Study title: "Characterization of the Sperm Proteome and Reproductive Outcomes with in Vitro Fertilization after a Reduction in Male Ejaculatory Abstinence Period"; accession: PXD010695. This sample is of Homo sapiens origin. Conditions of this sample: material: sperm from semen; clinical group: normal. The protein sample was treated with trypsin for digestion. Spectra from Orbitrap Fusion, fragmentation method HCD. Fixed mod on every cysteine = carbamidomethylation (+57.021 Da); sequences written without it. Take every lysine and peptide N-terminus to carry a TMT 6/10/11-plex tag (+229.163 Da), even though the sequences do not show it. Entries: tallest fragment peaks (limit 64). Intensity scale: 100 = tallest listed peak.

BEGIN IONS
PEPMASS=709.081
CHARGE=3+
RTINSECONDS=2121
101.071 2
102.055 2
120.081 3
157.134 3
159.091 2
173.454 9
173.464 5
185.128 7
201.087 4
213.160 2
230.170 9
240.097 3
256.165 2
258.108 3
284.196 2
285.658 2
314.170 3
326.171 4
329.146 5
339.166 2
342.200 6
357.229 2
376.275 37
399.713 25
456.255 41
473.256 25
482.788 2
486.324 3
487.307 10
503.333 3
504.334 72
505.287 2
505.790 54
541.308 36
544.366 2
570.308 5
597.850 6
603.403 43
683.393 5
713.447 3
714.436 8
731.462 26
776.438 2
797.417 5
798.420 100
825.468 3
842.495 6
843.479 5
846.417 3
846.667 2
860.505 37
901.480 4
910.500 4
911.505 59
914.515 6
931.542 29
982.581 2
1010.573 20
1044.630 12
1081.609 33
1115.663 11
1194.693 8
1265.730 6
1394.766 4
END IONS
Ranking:
  AGDPLDLVALAEQVQK (very high)
Modified residues: only the fixed ones; Elemental formula: C89[13C]8H163N21[15N]2O29; Theoretical neutral mass: 2124.2196 Da; Explained intensity: 74%; Organism: Homo sapiens; Observed mass: 2124.221 Da; Stretches of unproven order: A1-D3
Interpreted peaks:
mz,ion
101.071,Q immonium
102.055,E immonium
157.134,int(AL-CO)
185.128,int(AL)
201.087,int(AE)
213.160,int(LV)
230.170,cleaved tag
240.097,int(EQ-H2O)
256.165,int(ALA)
258.108,int(EQ)
284.196,int(LVA)
314.170,int(LAE)
326.171,int(DPL)
329.146,int(AEQ)
342.200,int(LDL)
376.275,y1
473.256,b3
486.324,y2-H2O
487.307,y2-NH3
504.334,y2
570.308,b4
603.403,y3
683.393,b5
713.447,y4-H2O
714.436,y4-NH3
731.462,y4
798.420,b6
842.495,y5-H2O
843.479,y5-NH3
860.505,y5
911.505,b7
914.515,y6-NH3
931.542,y6
982.581,a8
1010.573,b8
1044.630,y7
1081.609,b9
1115.663,y8
1194.693,b10
1265.730,b11
1394.766,b12